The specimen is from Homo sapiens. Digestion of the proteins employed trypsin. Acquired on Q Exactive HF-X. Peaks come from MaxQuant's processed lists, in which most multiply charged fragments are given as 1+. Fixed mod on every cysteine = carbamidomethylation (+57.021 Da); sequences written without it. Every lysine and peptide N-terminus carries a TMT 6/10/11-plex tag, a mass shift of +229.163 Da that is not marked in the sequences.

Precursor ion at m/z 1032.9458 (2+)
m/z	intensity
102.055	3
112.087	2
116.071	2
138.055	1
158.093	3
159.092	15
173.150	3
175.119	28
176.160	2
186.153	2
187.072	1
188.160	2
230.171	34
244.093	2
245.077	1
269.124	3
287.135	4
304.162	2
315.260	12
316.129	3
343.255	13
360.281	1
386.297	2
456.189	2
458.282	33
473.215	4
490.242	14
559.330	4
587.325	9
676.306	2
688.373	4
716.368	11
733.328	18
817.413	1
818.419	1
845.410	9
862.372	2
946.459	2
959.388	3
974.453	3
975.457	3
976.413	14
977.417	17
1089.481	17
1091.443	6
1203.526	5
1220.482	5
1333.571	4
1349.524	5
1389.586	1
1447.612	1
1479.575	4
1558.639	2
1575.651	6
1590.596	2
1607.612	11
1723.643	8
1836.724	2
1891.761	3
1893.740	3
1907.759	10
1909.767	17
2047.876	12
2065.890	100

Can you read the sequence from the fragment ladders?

From precursor m/z 1032.9458 and charge 2+, the neutral mass comes to 2063.877 Da.

y series | from C-terminus | start H2O + H+ (19.018):
y1 175.119: +156.101 = R
y2 304.162: +129.043 = E
y3 490.242: +186.080 = W
y ion 676.306: +186.064 = a gap, perhaps W, or A + D, or E + G
y ion 733.328: +57.022 = G
y ion 862.372: +129.044 = E
y ion 976.413: +114.041 = N
y ion 1091.443: +115.030 = D
y ion 1220.482: +129.039 = E
y ion 1349.524: +129.042 = E
y ion 1607.612: +258.088 = perhaps E + E
Beyond the last y ion, up to the whole peptide (MH+): 457.27 = a gap, perhaps D + L/I, or E + V, or M + P, after taking off the terminal +229.16

b ladder as read from the N-terminus, with a proton (1.007) as the base:
b1 343.255: +342.248 = L/I with the terminal +229.16
b2 458.282: +115.027 = D
b3 587.325: +129.043 = E
b4 716.368: +129.043 = E
b5 845.410: +129.042 = E
b6 974.453: +129.043 = E
b7 1089.481: +115.028 = D
b8 1203.526: +114.045 = N
b ion 1389.586: +186.060 = a gap, perhaps W, or A + D, or E + G
b ion 1575.651: +186.065 = a gap, perhaps W, or A + D, or E + G
(MH+ - H2O) less the final b ion: 471.22 = an unassigned stretch

That gives LDEEEEDNEG<186.065>WER; these steps do not settle the rest. L stands for leucine or isoleucine, which have the same mass.

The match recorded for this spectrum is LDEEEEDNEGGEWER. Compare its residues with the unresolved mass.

- GE: calculated 186.064, observed 186.065
The peptide's calculated mass is 2063.876 Da.

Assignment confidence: 0.99
Fragment matches: Imm-E at 102.055, Imm-R-NH3 at 112.087, y1-NH3+ at 158.093, Imm-W at 159.092, y1+ at 175.119, internal EG at 187.072, cleaved tag at 230.171, internal NE at 244.093, internal DE at 245.077, y2-NH3+ at 287.135, y2+ at 304.162, a1+ at 315.260, internal EW at 316.129, b1+ at 343.255, b2+ at 458.282, y3-NH3+ at 473.215, y3+ at 490.242, a3+ at 559.330, b3+ at 587.325, y5+ at 676.306, a4+ at 688.373, b4+ at 716.368, y6+ at 733.328, a5+ at 817.413, a5+ M+1 at 818.419, b5+ at 845.410, y7+ at 862.372, a6+ at 946.459, y8-NH3+ at 959.388, b6+ at 974.453, y8+ at 976.413, b7+ at 1089.481, y9+ at 1091.443, b8+ at 1203.526, y10+ at 1220.482, y11+ at 1349.524, b10+ at 1389.586, b12-NH3+ at 1558.639, b12+ at 1575.651, y13-NH3+ at 1590.596, y13+ at 1607.612